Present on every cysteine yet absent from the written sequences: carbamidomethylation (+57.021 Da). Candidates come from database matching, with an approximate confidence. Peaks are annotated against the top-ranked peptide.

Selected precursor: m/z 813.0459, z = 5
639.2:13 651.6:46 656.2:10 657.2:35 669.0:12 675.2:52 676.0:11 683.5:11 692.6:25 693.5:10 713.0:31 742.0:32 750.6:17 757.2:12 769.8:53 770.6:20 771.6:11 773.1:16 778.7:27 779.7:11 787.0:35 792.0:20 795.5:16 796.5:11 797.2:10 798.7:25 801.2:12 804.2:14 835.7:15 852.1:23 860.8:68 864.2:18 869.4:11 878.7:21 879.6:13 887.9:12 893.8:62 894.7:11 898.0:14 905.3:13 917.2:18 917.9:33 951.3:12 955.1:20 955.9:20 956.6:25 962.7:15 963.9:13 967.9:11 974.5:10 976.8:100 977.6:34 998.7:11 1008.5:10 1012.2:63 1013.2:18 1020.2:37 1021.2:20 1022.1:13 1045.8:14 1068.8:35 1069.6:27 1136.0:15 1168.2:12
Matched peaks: 976.8 (y18^2); 1012.2 (y19^2 +A); 1068.8 (y20^2 +L); 713.0 (y20^3); 769.8 (y22^3 +GL); 860.8 (y25^3 +EGS); 893.8 (y26^3 +V); 657.2 (b6); 1020.2 (b20^2); 1168.2 (b23^2 +APQ); 675.2 (y6 or y19^3)
Peptide: NTTQLVLTQAEIAVEGSGLLAPQTIDISSPIKPGDEVKK (probable, 90%)
Modified residues: none; Calculated monoisotopic mass: 4060.1944 Da; Precursor mass error: -0.3 ppm; Share of listed intensity explained: 37%; Bond coverage: 8 of 38; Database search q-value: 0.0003; Precursor neutral mass: 4060.193 Da; Order not shown by the fragments: N1-V6, L7-A13, E15-S17, G18-L19, P22-Q23, T24-K39

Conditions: Sample organism: Magallana gigas. Conditions of this sample: material: gill mitochondria; extract: phosphoprotein-enriched mitochondrial proteins. Digestion was done with trypsin. MS2 resolution: low (0.5 m/z tolerance).